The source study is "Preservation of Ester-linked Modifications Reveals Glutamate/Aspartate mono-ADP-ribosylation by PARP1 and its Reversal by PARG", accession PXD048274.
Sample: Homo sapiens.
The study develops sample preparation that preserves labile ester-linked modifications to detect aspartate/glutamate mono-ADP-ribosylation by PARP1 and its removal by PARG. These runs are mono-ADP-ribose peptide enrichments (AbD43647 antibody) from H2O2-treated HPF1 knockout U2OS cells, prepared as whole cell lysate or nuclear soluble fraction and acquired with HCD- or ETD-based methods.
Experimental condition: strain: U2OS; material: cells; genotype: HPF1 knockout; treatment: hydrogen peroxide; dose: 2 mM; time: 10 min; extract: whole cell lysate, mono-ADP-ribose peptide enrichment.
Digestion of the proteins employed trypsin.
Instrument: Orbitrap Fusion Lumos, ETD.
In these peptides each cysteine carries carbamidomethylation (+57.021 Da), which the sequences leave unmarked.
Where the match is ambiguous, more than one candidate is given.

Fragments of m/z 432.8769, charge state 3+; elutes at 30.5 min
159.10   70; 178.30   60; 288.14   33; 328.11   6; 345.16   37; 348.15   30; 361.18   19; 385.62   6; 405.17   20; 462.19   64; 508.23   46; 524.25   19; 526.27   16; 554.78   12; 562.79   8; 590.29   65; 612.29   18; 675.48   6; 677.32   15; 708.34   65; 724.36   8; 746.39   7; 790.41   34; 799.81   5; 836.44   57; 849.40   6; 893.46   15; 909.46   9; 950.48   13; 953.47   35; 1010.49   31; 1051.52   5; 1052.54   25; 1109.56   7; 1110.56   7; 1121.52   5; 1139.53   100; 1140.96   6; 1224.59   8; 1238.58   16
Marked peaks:
159.10: z1
288.14: z2
345.16: z3
348.15: c4
361.18: y3
405.17: c5
462.19: c6
508.23: z4
524.25: y4
526.27: z10^2+
554.78: z11^2+
590.29: c7
612.29: z12^2+
677.32: c8
708.34: z6
724.36: y6
790.41: c9
836.44: z7
893.46: z8
950.48: z9
953.47: c10
1010.49: c11
1052.54: z10+H
1109.56: z11+H
1110.56: z11+H isotope
1139.53: c12
1224.59: z12+H
Proposed peptide: GDGTGGKSIYGER (prob. 0.99)
PTMs: none | Formula: C53H85N17O21 | Mass error: -1.3 ppm | Share of listed intensity explained: 86% | Bond coverage: 12 of 12 | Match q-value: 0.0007 | From protein: Peptidyl-prolyl cis-trans isomerase B (PPIB, P23284) | Protein positions: 110-122 | Organism: Homo sapiens